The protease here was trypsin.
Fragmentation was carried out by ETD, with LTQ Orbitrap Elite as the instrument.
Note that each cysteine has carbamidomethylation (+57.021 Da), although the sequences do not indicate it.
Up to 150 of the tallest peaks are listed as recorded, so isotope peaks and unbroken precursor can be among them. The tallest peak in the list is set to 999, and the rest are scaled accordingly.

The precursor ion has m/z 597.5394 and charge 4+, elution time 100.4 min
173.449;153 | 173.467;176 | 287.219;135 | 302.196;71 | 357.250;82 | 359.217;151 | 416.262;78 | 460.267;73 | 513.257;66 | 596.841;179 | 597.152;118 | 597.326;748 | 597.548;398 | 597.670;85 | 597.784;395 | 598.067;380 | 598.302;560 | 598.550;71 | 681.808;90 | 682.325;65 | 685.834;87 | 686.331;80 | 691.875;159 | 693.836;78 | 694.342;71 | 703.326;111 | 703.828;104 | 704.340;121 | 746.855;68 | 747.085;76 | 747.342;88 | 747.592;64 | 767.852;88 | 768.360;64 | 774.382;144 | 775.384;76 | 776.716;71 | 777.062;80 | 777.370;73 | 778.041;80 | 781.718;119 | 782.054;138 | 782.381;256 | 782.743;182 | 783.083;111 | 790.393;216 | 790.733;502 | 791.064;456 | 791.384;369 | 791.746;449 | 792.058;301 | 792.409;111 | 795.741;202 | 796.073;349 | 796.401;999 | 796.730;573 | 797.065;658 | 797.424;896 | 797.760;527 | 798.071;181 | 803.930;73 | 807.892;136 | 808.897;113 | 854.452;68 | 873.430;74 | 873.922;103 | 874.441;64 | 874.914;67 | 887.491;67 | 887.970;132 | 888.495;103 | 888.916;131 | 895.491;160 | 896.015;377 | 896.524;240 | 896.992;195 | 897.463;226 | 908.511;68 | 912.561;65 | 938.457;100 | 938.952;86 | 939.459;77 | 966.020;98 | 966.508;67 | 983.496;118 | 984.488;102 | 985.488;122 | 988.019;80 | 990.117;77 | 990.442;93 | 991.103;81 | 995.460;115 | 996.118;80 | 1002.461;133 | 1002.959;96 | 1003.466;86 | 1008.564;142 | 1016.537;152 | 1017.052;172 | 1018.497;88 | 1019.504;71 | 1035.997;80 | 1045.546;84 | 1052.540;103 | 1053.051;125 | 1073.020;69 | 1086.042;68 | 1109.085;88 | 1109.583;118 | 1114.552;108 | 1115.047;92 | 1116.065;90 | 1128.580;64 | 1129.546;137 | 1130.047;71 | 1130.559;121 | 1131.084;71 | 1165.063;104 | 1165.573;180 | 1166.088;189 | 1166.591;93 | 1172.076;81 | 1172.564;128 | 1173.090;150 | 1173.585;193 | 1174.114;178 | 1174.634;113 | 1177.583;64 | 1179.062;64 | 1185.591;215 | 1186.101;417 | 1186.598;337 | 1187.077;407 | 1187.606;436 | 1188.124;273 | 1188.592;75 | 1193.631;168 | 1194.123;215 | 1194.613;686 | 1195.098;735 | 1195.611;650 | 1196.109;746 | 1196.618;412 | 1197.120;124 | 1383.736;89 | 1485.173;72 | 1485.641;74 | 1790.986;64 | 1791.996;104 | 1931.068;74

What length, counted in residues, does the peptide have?
It has 20 residues.

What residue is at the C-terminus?
Lysine (K)

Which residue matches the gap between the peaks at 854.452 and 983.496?
The match is glutamate (E): gap 129.044, residue mass 129.043.

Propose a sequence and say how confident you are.
INRDEEMISWNEIEVHGTSK
Probability: 0.99

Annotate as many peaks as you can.
513.26 -> z5, 854.45 -> z8, 983.50 -> z9, 685.83 -> z12^2, 807.89 -> z14^2, 774.38 -> c6, 1018.50 -> c8, 703.33 -> c11^2, 767.85 -> c12^2, 888.92 -> c14^2, 938.46 -> c15^2, 1129.55 -> c19^2, 686.33 -> z12^2 13C, 703.83 -> c11^2 13C, 768.36 -> c12^2 13C, 775.38 -> c6 13C, 938.95 -> c15^2 13C, 939.46 -> c15^2 13C2, 1019.50 -> c8 13C, 1130.05 -> c19^2 13C